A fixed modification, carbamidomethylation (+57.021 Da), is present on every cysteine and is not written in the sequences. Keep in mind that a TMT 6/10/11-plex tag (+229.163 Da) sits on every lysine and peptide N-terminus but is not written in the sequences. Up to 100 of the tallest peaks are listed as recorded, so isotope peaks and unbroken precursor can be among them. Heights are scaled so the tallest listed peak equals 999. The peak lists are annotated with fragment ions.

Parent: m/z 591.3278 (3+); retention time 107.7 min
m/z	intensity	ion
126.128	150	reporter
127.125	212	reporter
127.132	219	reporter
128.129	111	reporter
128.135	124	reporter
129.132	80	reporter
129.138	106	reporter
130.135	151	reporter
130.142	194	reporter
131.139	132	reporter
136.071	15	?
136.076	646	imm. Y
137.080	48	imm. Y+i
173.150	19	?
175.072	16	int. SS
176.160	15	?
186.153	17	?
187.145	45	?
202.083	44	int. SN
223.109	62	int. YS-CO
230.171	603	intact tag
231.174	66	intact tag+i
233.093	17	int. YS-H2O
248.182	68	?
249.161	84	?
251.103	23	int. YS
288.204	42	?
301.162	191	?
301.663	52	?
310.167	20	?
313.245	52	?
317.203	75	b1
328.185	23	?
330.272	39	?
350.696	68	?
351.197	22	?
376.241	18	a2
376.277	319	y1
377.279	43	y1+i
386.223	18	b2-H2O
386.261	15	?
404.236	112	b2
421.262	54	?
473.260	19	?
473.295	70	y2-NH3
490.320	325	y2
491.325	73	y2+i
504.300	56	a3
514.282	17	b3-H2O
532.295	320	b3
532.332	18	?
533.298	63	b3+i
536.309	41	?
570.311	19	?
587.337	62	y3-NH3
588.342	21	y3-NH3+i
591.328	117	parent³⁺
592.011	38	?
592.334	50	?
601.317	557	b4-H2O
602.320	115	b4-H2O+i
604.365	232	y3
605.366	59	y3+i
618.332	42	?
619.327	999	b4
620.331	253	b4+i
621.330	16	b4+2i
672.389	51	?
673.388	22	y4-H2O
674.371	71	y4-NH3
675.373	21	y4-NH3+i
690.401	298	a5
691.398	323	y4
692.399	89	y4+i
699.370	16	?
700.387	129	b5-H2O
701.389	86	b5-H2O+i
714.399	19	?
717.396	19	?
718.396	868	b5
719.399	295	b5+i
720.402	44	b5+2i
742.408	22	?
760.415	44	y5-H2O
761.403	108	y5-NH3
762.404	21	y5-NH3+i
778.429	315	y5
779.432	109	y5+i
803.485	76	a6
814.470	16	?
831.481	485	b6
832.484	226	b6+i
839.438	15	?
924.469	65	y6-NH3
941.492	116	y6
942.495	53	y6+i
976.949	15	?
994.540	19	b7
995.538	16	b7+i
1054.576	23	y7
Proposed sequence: SSQSVLYSSNNK, 90%
Modified residues: only the fixed ones | Monoisotopic mass: 1770.9518 Da | Error: +5.5 ppm | Share of listed intensity explained: 90% | Backbone bonds with an ion: 11 of 11 | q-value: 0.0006 | Species: Homo sapiens | Residues the ladder does not order: none

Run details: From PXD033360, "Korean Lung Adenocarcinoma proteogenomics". The sample derives from Homo sapiens. Recorded for this sample: material: lung tissue; clinical group: never-smoker lung adenocarcinoma without EGFR or ALK alteration; extract: tryptic peptides, high-pH reversed-phase fraction, global proteome; fraction: 23. The digesting enzyme was trypsin. Instrument: Q Exactive, HCD.